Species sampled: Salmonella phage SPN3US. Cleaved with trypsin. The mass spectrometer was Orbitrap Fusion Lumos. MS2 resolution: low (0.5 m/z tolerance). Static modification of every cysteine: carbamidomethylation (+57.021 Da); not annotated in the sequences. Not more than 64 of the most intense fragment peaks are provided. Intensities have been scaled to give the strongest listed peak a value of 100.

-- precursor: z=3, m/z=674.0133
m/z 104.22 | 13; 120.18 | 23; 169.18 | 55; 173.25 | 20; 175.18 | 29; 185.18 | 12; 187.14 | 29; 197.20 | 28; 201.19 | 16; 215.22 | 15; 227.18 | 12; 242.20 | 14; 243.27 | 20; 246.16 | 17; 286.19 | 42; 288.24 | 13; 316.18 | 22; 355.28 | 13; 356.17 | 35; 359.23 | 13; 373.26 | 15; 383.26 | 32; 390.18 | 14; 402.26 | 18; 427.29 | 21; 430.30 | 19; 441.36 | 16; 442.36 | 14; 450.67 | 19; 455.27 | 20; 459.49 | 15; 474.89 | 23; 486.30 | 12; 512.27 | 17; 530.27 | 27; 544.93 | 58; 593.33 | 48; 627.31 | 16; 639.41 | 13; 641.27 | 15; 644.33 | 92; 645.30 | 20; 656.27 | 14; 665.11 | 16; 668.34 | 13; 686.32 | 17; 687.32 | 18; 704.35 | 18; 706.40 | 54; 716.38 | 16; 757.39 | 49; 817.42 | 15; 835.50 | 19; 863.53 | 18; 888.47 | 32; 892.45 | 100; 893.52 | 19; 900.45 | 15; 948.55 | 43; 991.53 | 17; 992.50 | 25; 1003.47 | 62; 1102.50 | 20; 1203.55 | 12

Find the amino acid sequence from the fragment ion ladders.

For precursor m/z 674.0133 and charge 3+: neutral mass 2019.018 Da.

y-ion ladder, read starting at the C-terminus, from H2O plus a proton (19.018):
y1 175.18: +156.16 = R
y2 288.24: +113.06 = L/I
y3 402.26: +114.02 = N
y4 530.27: +128.01 = K/Q
y5 644.33: +114.06 = N
y6 757.39: +113.06 = L/I
y7 888.47: +131.08 = M
y8 1003.47: +115.00 = D
y9 1102.50: +99.03 = V
y10 1203.55: +101.05 = T
From the last y ion up to MH+: 816.48 = a gap, left open

b ladder from the N-terminus, baseline proton = 1.007:
b 390.18: +389.17 = a gap, left open
b 704.35: +314.17 = a mass that would fit K/Q + W
b 817.42: +113.07 = L/I

That gives {389.17}{314.17}LTVDMLN(K/Q)NLR; these steps do not settle the rest. Mass does not tell L from I, so L stands for either.

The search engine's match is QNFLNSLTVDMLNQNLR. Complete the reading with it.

389.17 Da is QNF, whose residues add up to 389.170.
314.17 Da is LNS, whose residues add up to 314.159.
Whole peptide: calculated 2019.021 Da, measured 2019.018.

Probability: 99%
Labelled peaks:
175.18  y1
288.24  y2
402.26  y3
530.27  y4
644.33  y5
757.39  y6
888.47  y7
1003.47  y8
1102.50  y9
1203.55  y10
390.18  b3
704.35  b6
817.42  b7
512.27  y4-18
627.31  y5-17
593.33  y10-18^2+
686.32  b6-18
687.32  b6-17
900.45  b8-18
450.67  b8-18^2+
668.34  p-18^3+
120.18  imm. F
645.30  y5 isotope